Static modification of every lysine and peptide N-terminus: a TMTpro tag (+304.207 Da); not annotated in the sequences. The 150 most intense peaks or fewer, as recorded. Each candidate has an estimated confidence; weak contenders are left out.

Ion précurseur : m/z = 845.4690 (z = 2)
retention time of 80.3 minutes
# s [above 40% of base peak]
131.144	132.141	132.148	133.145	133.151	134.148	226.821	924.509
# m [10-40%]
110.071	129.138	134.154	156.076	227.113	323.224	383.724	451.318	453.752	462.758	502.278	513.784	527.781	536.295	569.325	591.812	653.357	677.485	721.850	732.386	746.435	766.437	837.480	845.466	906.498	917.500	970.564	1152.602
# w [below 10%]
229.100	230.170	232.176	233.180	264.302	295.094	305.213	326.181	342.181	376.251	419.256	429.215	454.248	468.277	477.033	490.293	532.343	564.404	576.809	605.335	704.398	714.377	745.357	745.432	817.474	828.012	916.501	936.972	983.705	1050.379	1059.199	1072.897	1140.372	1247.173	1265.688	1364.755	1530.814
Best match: ANYLASPMLVVAH
Certainty: very high, 99%
Precursor error: -0.6 ppm; Bond coverage: 11 of 12; Protein: Aconitate hydratase (acnA, Q6MIH9); Protein positions: 549-561; Species: Bdellovibrio bacteriovorus; Specificity: one end was not made by the enzyme; Residues the ladder does not order: P7-M8
Ions assigned: 132.15 tag reporter, 134.15 tag reporter, 132.14 tag reporter, 131.14 tag reporter, 133.15 tag reporter, 133.15 tag reporter, 924.51 b6, 129.14 tag reporter, 134.15 tag reporter, 837.48 b5, 156.08 y1, 845.47 parent^2, 227.11 y2, 110.07 Imm-H, 766.44 b4, 1152.60 b8, 906.50 b6-H2O, 653.36 b3, 305.21 tag ion, 1265.69 b9, 1364.76 b10, 490.29 b2, 326.18 y3, 376.25 b1, 342.18 int. PML, 429.22 int. SPML

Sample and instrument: Cleavage enzyme: trypsin. Mass spectrometer: Orbitrap Fusion Lumos.